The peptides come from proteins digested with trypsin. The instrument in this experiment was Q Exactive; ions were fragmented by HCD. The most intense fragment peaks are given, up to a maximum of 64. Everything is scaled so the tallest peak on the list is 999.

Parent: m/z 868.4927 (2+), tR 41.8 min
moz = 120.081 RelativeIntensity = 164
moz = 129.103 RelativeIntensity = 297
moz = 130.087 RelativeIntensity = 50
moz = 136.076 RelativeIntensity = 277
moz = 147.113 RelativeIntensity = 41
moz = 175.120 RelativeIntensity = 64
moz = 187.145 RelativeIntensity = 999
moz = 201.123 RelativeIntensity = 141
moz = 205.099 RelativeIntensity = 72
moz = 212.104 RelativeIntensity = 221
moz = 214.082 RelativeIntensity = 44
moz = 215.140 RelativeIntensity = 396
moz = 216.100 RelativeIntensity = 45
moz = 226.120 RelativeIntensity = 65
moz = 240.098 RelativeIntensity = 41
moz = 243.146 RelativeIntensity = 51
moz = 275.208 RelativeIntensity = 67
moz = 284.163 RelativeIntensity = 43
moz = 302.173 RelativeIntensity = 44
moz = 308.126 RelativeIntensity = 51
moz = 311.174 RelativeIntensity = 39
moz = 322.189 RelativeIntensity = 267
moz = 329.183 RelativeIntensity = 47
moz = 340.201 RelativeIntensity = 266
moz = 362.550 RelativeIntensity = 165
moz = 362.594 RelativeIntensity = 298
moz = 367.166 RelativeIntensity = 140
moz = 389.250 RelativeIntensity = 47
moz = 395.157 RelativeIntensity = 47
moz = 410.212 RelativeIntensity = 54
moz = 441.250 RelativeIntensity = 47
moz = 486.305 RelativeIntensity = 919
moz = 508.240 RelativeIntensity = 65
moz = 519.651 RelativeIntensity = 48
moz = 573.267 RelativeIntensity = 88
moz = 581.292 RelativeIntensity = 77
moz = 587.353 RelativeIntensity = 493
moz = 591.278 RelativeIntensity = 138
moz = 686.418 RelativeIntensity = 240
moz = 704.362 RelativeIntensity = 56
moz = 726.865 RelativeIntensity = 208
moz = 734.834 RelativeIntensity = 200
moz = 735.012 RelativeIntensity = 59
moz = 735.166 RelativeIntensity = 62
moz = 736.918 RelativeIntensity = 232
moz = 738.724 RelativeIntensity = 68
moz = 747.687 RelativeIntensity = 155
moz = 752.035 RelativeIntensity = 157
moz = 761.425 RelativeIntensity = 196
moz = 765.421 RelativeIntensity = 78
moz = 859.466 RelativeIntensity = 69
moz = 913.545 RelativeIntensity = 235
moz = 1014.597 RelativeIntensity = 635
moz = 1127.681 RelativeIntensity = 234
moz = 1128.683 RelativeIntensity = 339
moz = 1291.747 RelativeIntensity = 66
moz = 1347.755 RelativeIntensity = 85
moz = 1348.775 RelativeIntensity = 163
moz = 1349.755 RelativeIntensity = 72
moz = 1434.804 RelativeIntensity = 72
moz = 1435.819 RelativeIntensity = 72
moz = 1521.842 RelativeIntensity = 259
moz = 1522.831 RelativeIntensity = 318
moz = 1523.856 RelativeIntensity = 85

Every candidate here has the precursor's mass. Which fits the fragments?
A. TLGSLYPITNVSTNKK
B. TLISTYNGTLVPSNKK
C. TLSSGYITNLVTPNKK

C = TLSSGYITNLVTPNKK.

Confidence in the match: 99%
Peak assignments:
- 129.103: y1-H2O
- 130.087: y1-NH3
- 136.076: imm Y
- 147.113: y1
- 187.145: a2
- 201.123: internal LS
- 212.104: internal PN
- 215.140: b2
- 216.100: internal TN
- 243.146: internal NK
- 275.208: y2
- 284.163: b3-H2O
- 302.173: b3
- 308.126: internal SGY
- 311.174: internal ITN-H2O
- 329.183: internal ITN
- 340.201: internal PNK
- 389.250: y3
- 395.157: internal SSGY
- 441.250: internal TPNK
- 486.305: y4
- 587.353: y5
- 591.278: b6-H2O
- 686.418: y6
- 704.362: b7-H2O
- 761.425: y14(2+)
- 859.466: p-H2O(2+)
- 913.545: y8
- 1014.597: y9
- 1127.681: y10
- 1347.755: y12
- 1434.804: y13
- 1435.819: y13 13C
- 1521.842: y14